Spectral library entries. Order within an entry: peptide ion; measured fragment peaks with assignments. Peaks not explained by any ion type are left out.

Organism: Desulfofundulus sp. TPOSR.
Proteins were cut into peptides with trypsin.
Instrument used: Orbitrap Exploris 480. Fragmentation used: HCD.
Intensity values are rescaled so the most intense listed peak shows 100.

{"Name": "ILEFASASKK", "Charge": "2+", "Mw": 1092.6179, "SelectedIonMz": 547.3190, "mz_array": [120.082,129.103,147.114,199.181,215.140,216.135,227.176,243.135,275.209,356.220,362.242,390.206,425.229,433.282,434.230,490.777,520.311,591.348,738.418,849.450,867.461,980.546], "intensity_array": [2,10,4,67,5,4,37,8,3,10,6,2,12,5,5,16,15,23,47,13,100,28], "assignment": ["Imm-F","y1-H2O","y1","a2","LE-CO internal","SK internal","b2","LE internal","y2","b3","y3","LEF internal","y8-H2O^2+","y4","y8^2+","y9^2+","y5","y6","y7","y8-H2O","y8","y9"]}
Conf.: very high, 99%

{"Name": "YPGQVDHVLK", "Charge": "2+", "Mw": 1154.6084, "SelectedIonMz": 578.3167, "mz_array": [129.103,130.087,136.076,147.113,233.130,260.198,261.125,283.142,399.185,448.254,487.776,488.275,496.326,496.782,611.352,634.293,710.422,797.359,838.486,895.505,992.554], "intensity_array": [17,6,32,17,15,15,8,7,6,6,7,8,12,100,9,6,16,11,6,42,13], "assignment": ["y1-H2O","y1-NH3","Imm-Y","y1","a2","y2","b2","PGQ internal","b7^2+","y8^2+","y9-H2O^2+","y9-NH3^2+","y4","y9^2+","y5","PGQVDH internal","y6","b7","y7","y8","y9"]}
Conf.: very high, 99%

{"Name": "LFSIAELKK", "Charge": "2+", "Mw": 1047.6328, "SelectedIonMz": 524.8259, "mz_array": [102.056,120.081,129.103,147.114,233.166,261.161,275.208,330.183,348.193,388.294,401.206,468.283,588.370,701.458,788.491,935.568], "intensity_array": [9,58,21,12,75,28,7,10,8,10,9,15,26,17,100,31], "assignment": ["Imm-E","Imm-F","y1-H2O","y1","a2","b2","y2","b3-H2O","b3","y3","SIAE internal","y8^2+","y5","y6","y7","y8"]}
Conf.: very high, 99%